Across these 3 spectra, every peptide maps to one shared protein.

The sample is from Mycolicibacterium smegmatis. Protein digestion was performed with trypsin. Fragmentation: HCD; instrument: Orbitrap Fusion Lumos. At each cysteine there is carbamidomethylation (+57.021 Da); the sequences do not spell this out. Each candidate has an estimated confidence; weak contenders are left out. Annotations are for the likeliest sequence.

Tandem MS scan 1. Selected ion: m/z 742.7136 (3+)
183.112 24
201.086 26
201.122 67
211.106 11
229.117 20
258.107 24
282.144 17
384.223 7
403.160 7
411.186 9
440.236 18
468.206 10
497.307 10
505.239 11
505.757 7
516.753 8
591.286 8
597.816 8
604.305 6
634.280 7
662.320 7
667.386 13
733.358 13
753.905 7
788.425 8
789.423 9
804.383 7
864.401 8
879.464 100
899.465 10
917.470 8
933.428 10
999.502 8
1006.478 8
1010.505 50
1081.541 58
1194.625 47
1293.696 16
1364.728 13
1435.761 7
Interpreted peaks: 201.086 -> int(AE) | 201.122 -> a2 | 211.106 -> b2-H2O | 229.117 -> b2 | 258.107 -> int(AEG) | 282.144 -> b3-H2O | 411.186 -> b4-H2O | 440.236 -> y8²⁺ | 468.206 -> b5-H2O | 505.757 -> y9²⁺ | 591.286 -> int(PDQHL) | 597.816 -> y11²⁺ | 662.320 -> int(PDQHLA) | 667.386 -> y6 | 753.905 -> y15²⁺ | 789.423 -> y16²⁺ | 879.464 -> y8 | 899.465 -> y18²⁺ | 933.428 -> b10 | 999.502 -> y20²⁺ | 1010.505 -> y9 | 1081.541 -> y10 | 1194.625 -> y11 | 1293.696 -> y12 | 1364.728 -> y13 | 1435.761 -> y14
Call: EVAEGYAAAAVLAMPDQHLAAK
Probability correct: 0.99

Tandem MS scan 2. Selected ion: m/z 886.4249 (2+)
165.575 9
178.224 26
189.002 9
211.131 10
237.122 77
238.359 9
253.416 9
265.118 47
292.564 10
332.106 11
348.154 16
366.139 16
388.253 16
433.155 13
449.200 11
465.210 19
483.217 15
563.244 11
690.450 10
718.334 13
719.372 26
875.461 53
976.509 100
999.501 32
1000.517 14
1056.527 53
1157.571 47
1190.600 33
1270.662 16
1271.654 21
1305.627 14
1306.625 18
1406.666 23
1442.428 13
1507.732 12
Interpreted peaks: 237.122 -> a2 | 265.118 -> b2 | 332.106 -> int(TDD) | 348.154 -> b3-H2O | 388.253 -> y4 | 433.155 -> int(TTDD) | 449.200 -> b4-H2O | 719.372 -> y7 | 875.461 -> y9 | 976.509 -> y10 | 1190.600 -> y12 | 1305.627 -> y13 | 1306.625 -> y13 13C | 1406.666 -> y14 | 1507.732 -> y15
Call: TYTTDDVTGVEMAGALK
Probability correct: 0.99
Likely co-fragmented peptide: ENGTVITGPALEEAVDR, charge 2, m/z 885.95; its peaks: 718.334 -> y6 | 999.501 -> y9 | 1056.527 -> y10 | 1157.571 -> y11 | 1270.662 -> y12

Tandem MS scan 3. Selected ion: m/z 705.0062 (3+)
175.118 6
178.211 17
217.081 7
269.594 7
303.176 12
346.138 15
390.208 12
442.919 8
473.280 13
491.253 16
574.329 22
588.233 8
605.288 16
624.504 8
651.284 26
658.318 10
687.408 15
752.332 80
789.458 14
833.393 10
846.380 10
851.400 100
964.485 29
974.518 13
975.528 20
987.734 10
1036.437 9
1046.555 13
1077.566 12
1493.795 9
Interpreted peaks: 175.118 -> y1 | 217.081 -> b2 | 303.176 -> y2 | 346.138 -> b3-H2O | 390.208 -> y3 | 491.253 -> y4 | 605.288 -> b6 | 651.284 -> y5 | 658.318 -> b7-H2O | 752.332 -> y6 | 833.393 -> y7-H2O | 846.380 -> b9-H2O | 851.400 -> y7 | 964.485 -> y8 | 1036.437 -> b11 | 1077.566 -> y9
Call: DTFAGLAGMGDLIVTCTSQR
Probability correct: 0.99

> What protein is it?
Glycerol-3-phosphate dehydrogenase [NAD(P)+] (gpsA, A0QRJ6).

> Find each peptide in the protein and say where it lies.
EVAEGYAAAAVLAMPDQHLAAK (146-167), TYTTDDVTGVEMAGALK (179-195), DTFAGLAGMGDLIVTCTSQR (238-257).

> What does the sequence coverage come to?
Of 341 residues, they cover 59 (17%).